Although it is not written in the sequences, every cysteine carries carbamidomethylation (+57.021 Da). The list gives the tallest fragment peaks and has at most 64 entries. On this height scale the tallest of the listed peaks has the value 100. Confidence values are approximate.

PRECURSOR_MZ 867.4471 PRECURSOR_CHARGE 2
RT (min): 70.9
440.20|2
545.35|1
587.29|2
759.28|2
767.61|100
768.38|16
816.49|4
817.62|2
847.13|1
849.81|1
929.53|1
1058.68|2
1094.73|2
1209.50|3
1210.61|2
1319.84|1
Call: SIPQVDCSFIAELVR (0.90)
Modified residues: only the fixed ones
Elemental formula: C76H124N20O24S
Theoretical neutral mass: 1732.8818 Da
Precursor mass error: -1.2 ppm
Intensity explained: 77%
Cleavages seen: 4 of 14
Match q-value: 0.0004
Organism: Trypanosoma brucei
Precursor neutral mass: 1732.880 Da
Order not fixed by the main ion series: S1-I2, P3-V5, C7-I10, A11-R15
Labelled peaks: y5 (587.29), y9 (1094.73), y10 (1209.50), y13++ (767.61), y10 isotope (1210.61)

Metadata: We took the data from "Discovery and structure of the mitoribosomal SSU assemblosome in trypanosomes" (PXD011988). Source species: Trypanosoma brucei brucei TREU927. The sample: strain: TREU927; material: affinity-purified mitoribosomal small subunit assembly intermediate. Proteins were cut into peptides with trypsin. Instrument for these spectra: LTQ Orbitrap Elite. Fragment tolerance: 0.5 m/z.